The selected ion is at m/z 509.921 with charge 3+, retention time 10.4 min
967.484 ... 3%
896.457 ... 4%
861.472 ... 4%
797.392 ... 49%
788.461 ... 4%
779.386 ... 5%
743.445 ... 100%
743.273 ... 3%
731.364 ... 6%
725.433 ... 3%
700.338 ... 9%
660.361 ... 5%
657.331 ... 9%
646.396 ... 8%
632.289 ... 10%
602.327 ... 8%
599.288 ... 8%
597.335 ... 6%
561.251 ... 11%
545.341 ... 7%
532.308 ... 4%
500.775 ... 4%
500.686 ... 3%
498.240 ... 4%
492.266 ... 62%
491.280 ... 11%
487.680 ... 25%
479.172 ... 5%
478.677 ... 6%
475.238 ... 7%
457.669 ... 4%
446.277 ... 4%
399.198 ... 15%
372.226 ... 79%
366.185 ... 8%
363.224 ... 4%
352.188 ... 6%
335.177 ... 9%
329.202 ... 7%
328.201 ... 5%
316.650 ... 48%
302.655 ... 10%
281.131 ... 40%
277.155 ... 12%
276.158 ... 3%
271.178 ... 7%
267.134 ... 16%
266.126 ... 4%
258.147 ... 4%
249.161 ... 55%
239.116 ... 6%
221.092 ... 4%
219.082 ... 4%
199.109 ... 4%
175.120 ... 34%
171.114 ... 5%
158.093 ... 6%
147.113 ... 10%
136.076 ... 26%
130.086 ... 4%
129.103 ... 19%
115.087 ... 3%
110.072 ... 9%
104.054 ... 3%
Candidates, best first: {"THGQHAVPTTYGMK": "high"}
Molecular formula: C66H102N20O20S
Share of listed intensity explained: 36%
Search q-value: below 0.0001
Protein's organism: Methanococcus maripaludis
Labelled peaks:
147.113 → y1
335.177 → y3
498.240 → y4
599.288 → y5
700.338 → y6
797.392 → y7
399.198 → y7 2+
896.457 → y8
967.484 → y9
239.116 → b2
561.251 → b5
281.131 → b5 2+
632.289 → b6
316.650 → b6 2+
731.364 → b7
366.185 → b7 2+
129.103 → y1-H2O
130.086 → y1-NH3
779.386 → y7-H2O
475.238 → y9-H2O 2+
104.054 → M immonium
110.072 → H immonium
136.076 → Y immonium

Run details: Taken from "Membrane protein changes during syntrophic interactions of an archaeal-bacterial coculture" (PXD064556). The study covers Nitratidesulfovibrio vulgaris str. Hildenborough and Methanococcus maripaludis S2. Recorded for this sample: material: whole cells; medium: CCMA medium, anaerobic, 37 °C; time: stationary phase. The digesting enzyme was trypsin. The fragmentation method was HCD, and the measurements were made on Orbitrap Exploris 480.